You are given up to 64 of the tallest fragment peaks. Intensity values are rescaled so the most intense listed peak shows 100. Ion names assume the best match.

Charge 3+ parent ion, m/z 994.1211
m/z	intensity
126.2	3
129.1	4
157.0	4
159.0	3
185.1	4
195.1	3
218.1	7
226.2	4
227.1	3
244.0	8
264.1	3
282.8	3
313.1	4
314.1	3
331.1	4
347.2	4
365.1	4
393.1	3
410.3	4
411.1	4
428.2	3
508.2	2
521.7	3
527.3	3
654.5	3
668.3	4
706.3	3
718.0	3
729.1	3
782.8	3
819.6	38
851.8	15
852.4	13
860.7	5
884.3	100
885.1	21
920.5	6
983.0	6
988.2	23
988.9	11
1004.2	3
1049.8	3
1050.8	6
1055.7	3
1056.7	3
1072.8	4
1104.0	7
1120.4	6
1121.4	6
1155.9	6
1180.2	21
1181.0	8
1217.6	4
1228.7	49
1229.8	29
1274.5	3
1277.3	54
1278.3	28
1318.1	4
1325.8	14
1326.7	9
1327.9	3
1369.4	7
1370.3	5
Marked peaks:
218.1 y2 +AK
347.2 y3 +E
706.3 y6 +PYV
1180.2 y21²⁺
1228.7 y22²⁺ +P
819.6 y22³⁺
1277.3 y23²⁺ +P
1325.8 y24²⁺ +P
884.3 y24³⁺
244.0 b2 +QD
331.1 b3 +S
313.1 b3-H2O
411.1 b4-NH3
508.2 b5-NH3
988.2 prec-H2O³⁺
Peptide: QDSPPPPYDTYPRPPSMSCASPYVEAK (0.90)
Modified residues: none
Chemical formula: C132H194N32O43S2
Calculated mass: 2979.3419 Da
Error: -0.1 ppm
Bond coverage: 8 of 26
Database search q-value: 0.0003

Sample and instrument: Sample source (organism): Mus musculus. Recorded for this sample: strain: Swiss; material: brain synaptic membrane fraction; time: postnatal day 15. Proteins were cut into peptides with trypsin. Run on Orbitrap Fusion, fragmented with HCD. Fragment tolerance: 0.5 m/z.